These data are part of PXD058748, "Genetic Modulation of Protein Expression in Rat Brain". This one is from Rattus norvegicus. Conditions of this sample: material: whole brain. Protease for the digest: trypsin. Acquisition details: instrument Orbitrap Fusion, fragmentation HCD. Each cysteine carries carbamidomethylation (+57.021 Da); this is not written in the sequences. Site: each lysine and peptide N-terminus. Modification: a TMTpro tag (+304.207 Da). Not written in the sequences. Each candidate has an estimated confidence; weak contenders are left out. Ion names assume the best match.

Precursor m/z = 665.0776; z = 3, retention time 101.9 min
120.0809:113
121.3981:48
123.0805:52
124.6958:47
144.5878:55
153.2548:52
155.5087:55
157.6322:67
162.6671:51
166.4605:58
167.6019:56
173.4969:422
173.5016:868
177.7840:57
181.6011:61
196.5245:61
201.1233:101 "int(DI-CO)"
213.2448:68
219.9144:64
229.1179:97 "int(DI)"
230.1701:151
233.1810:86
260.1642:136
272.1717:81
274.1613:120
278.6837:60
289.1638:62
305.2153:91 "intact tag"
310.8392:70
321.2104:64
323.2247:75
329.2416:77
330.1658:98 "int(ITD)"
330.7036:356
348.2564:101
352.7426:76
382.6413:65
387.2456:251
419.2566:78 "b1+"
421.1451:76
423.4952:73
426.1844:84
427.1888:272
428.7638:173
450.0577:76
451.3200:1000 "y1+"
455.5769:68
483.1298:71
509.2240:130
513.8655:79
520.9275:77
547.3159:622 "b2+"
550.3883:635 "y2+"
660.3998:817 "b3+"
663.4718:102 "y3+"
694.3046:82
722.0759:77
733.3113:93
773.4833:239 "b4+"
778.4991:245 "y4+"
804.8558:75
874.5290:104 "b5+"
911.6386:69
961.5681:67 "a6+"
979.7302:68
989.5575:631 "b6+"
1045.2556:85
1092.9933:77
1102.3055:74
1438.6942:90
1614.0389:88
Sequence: NQLITDIIDIVK [0.99]
Modifications: only the fixed ones; Chemical formula: C78[13C]14H159N17[15N]4O26; Calculated monoisotopic mass: 1992.2116 Da; Error: -0.3 ppm; Intensity explained: 45%; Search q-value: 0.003; Protein's organism: Rattus norvegicus; Stretches of unproven order: none